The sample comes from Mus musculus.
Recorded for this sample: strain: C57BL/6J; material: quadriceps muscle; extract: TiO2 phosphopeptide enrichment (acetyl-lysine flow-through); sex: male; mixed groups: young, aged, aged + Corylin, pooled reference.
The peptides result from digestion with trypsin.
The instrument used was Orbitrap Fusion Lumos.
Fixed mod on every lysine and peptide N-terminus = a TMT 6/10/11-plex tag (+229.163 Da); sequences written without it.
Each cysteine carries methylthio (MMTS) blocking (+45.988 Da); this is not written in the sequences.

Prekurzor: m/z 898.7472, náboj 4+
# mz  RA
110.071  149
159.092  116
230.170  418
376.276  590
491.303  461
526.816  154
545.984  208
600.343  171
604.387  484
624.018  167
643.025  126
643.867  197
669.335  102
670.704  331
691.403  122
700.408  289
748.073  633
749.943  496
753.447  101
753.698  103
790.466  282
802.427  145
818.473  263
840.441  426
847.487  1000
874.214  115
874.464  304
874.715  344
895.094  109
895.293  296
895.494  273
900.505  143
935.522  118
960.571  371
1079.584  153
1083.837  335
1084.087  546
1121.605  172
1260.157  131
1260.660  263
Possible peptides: {"GKAEAHFSLVHYAGTVDYNIIGWLDK": "near certain, 99%"}
Mods: only the fixed ones
Theoretical neutral mass: 3590.9494 Da
Backbone bonds with an ion: 16 of 25
Protein match: Myosin-4 (Myh4, Q5SX39)
Measured neutral mass: 3590.960 Da
Residues whose order the peaks leave open: G1-H6, F7-S8, Y12-A13, T15-D17
Identified fragments: y1 (376.276), y2 (491.303), y3 (604.387), y4 (790.466), y5 (847.487), y6 (960.571), b6 2+ (526.816), b8 2+ (643.867), b9 2+ (700.408), b10 2+ (749.943), b11 2+ (818.473), b11 3+ (545.984), b13 2+ (935.522), b13 3+ (624.018), b14 3+ (643.025), b17 2+ (1121.605), b17 3+ (748.073), b18 3+ (802.427), b19 2+ (1260.157), b19 3+ (840.441), b9-H2O 2+ (691.403), immonium H (110.071), immonium W (159.092), cleaved tag (230.170), b19 2+ isotope (1260.660)